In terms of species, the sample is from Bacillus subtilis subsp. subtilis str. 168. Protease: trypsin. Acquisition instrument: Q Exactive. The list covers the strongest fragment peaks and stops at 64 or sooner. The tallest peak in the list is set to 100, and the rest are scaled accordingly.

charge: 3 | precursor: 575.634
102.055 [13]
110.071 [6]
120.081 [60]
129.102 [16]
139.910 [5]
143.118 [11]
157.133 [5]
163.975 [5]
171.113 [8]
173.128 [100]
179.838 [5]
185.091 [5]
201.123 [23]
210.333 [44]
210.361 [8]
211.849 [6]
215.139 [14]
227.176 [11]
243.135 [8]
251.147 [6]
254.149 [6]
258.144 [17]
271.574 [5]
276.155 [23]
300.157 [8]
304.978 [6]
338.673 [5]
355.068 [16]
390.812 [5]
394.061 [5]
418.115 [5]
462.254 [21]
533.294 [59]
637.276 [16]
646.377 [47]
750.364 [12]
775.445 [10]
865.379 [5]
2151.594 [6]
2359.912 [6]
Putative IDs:
#1 TVSPLDIDTIIASVEK plus an aluminium ion in place of three protons (+23.958 Da), site not determined | highly likely
Observed mass: 1723.880 Da
Peak annotations:
- imm. E, 102.055
- y1-H2O, 129.102
- a2, 173.128
- internal-SP, 185.091
- b2, 201.123
- internal-TI, 215.139
- internal-II, 227.176
- y2-H2O, 258.144
- y2, 276.155
- y4, 462.254
- y5, 533.294
- b6, 637.276
- y6, 646.377
- b7, 750.364
- b8, 865.379